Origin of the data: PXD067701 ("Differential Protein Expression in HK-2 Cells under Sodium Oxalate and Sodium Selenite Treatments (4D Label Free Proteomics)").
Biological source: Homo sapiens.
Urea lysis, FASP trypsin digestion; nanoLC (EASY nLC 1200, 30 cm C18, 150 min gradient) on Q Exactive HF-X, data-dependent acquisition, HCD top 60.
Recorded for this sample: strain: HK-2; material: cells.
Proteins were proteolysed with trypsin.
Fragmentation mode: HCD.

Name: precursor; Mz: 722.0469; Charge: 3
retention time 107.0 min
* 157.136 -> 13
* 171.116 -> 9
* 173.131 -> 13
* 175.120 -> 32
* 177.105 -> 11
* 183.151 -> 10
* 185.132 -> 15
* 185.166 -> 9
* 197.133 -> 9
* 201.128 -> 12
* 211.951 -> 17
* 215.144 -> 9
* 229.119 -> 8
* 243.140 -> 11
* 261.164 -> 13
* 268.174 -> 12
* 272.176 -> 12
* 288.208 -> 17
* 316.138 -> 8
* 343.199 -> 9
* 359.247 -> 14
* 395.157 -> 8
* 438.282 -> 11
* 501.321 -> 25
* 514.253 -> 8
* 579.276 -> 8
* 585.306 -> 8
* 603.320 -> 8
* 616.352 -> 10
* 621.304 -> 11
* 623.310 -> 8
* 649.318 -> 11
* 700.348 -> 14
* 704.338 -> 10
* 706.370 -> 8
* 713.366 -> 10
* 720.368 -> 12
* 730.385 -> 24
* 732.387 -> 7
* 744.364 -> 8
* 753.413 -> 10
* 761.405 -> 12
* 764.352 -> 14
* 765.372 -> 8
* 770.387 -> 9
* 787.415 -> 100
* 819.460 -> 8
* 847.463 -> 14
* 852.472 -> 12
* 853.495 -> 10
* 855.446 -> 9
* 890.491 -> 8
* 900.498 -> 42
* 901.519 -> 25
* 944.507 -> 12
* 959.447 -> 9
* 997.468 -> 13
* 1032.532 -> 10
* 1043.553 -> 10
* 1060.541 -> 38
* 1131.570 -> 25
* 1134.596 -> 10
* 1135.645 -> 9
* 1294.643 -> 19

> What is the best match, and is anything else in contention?
  LATVAPMSVYAC[+57.0215]LGNDAAAIR (prob. 99%)

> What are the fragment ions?
157.136 a2; 171.116 VA internal; 175.120 y1; 185.132 b2; 288.208 y2; 316.138 PMS internal; 343.199 ATVA internal; 359.247 y3; 438.282 b5-H2O; 501.321 y5; 616.352 y6; 713.366 y7-NH3; 730.385 y7; 753.413 b8-H2O; 770.387 y8-NH3; 787.415 y8; 852.472 b9-H2O; 900.498 y9; 1060.541 y10; 1131.570 y11; 1294.643 y12

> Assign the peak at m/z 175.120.
That's y1 at m/z 175.120, in other words the last residue (R), charge 1+.